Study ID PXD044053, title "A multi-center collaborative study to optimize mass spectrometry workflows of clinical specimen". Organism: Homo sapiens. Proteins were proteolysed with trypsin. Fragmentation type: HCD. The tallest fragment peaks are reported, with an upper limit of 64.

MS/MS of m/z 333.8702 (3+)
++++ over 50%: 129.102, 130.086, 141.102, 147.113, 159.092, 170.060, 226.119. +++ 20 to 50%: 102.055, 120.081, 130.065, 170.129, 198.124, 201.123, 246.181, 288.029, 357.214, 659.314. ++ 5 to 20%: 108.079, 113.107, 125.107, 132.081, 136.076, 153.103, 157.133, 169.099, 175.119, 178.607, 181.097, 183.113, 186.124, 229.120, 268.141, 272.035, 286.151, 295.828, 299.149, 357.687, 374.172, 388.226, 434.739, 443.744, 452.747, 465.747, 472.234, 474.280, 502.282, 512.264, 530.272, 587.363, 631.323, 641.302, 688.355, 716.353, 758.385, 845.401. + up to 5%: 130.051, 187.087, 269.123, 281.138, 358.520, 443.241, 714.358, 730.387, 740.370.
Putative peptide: ALDLINK[Carbamidomethyl]R
Posterior probability: 25%
Competing matches: DLLRQQVK (15%)
Marked peaks (top candidate):
175.12 → y1
474.28 → y3
587.36 → y4
157.13 → a2